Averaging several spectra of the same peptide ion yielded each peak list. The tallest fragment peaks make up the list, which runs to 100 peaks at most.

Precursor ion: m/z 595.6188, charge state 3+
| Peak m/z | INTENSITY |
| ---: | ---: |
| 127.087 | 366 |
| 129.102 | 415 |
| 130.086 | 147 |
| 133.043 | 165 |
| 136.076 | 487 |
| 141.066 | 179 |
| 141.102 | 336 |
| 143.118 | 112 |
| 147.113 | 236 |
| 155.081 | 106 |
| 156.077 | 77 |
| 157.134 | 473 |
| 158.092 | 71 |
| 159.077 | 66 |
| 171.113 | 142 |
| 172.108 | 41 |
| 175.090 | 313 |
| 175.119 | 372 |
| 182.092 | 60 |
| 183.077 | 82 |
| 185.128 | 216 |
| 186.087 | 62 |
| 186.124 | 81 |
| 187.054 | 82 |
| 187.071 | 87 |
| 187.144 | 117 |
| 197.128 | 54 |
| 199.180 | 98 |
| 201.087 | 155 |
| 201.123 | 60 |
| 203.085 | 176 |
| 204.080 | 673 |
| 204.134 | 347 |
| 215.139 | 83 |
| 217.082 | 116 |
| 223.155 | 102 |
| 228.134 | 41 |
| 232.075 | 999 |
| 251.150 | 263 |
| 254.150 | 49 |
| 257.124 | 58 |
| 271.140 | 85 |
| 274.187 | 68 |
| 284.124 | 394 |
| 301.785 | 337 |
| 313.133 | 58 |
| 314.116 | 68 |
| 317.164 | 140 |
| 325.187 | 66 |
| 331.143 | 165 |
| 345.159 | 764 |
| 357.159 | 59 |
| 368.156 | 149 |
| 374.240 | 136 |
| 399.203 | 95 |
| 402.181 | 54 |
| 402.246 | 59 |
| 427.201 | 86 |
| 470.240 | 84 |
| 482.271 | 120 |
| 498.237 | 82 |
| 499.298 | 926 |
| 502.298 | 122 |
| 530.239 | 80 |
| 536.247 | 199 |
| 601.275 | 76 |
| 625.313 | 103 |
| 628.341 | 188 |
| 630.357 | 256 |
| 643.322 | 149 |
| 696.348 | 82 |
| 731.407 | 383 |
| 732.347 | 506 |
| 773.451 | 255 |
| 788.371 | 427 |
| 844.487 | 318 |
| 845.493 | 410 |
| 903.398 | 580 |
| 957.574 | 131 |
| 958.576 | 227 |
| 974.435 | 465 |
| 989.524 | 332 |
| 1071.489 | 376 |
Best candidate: QAMIAAGAPADC[+57.0215]EPQVR (confidence 99%)
Modifications: carbamidomethylation on C12; Elemental formula: C73H121N23O25S2; From protein: Arginine--tRNA ligase (argS, P11875); Location: 13-29; Order not fixed by the main ion series: Q1-M3, I4-G7
Identified fragments: y1 at 175.119, y2 at 274.187, y3 at 402.246, y4 at 499.298, y5 at 628.341, y6 at 788.371, y7 at 903.398, y8 at 974.435, y9 at 1071.489, y9^2+ at 536.247, b3 at 331.143, b7 at 643.322, y1-NH3 at 158.092, y4-NH3 at 482.271, b2-H2O at 182.092, b2-NH3 at 183.077, b3-H2O at 313.133, b3-NH3 at 314.116, b4-NH3 at 427.201, b5-NH3 at 498.237, b7-H2O at 625.313, b8-H2O at 696.348, a2 at 172.108, internal AAGA at 271.140, internal PAD at 284.124, internal PQV at 325.187, Imm-C(cam) at 133.043

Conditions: Derived from Escherichia coli. Fragment ions were generated by HCD.